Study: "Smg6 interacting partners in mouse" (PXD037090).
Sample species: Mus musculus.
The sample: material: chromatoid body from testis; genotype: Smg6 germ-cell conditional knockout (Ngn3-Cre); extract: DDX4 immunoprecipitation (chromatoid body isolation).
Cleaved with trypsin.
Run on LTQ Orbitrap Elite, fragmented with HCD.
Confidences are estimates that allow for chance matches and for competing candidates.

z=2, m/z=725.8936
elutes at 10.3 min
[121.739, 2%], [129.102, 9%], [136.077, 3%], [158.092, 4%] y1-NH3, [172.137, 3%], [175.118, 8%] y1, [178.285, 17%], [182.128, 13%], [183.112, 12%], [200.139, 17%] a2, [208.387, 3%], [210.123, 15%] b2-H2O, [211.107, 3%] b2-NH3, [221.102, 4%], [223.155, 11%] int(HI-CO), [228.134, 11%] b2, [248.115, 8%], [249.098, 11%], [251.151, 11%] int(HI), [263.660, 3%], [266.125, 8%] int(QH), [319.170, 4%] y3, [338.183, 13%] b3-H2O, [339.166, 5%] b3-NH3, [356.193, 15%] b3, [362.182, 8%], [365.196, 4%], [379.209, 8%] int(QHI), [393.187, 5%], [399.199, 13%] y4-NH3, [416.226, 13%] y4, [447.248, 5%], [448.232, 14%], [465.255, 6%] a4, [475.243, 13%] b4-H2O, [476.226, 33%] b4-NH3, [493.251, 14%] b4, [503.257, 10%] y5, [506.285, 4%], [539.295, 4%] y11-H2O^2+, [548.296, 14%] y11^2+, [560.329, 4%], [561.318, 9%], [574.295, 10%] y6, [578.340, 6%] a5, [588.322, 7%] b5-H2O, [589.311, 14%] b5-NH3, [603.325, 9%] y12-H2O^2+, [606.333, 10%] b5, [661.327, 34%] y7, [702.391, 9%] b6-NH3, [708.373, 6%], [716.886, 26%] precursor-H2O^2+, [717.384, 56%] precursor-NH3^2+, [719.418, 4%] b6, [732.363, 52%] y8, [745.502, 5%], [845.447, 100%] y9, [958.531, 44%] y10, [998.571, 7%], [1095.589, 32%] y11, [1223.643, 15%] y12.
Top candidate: QVQHILASASPSGR (confidence 99%)
Modified residues: none
Chemical formula: C61H103N21O20
Matched intensity: 81%
Bond coverage: 11 of 13
Protein: Protein transport protein Sec31A (Sec31a, Q3UPL0)
Location: 179-192
Stretches of unproven order: Q1-V2, S12-G13